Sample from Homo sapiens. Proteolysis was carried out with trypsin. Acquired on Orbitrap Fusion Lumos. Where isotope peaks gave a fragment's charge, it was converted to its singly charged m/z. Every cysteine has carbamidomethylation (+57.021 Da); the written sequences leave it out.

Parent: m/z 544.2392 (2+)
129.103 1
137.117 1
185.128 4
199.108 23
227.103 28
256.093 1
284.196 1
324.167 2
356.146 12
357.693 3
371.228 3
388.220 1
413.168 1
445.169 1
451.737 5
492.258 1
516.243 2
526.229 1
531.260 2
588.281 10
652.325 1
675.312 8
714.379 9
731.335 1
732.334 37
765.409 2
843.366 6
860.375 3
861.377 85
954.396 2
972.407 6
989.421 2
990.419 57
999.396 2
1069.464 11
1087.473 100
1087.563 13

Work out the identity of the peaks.
185.128 → y(1)
199.108 → a(2)
227.103 → b(2)
284.196 → y(2)
356.146 → b(3)
371.228 → y(3)
413.168 → b(4)
531.260 → y(4)
588.281 → y(5)
675.312 → y(6)
732.334 → y(7)
843.366 → y(8)-H2O
861.377 → y(8)
972.407 → y(9)-H2O
990.419 → y(9)
1087.473 → precursor

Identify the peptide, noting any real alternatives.
PEEGSGCSVR[+10.0083] (0.99)

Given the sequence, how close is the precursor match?
m/z (calc) = 544.2392; error = -0.1 ppm.

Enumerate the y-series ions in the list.
y1, y2, y3, y4, y5, y6, y7, y8 and y9.

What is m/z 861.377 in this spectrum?
The peak at m/z 861.377 belongs to y(8), i.e. the last 8 residues (EGSGCSVR), charge 1+.

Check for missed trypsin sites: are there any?
The peptide contains none.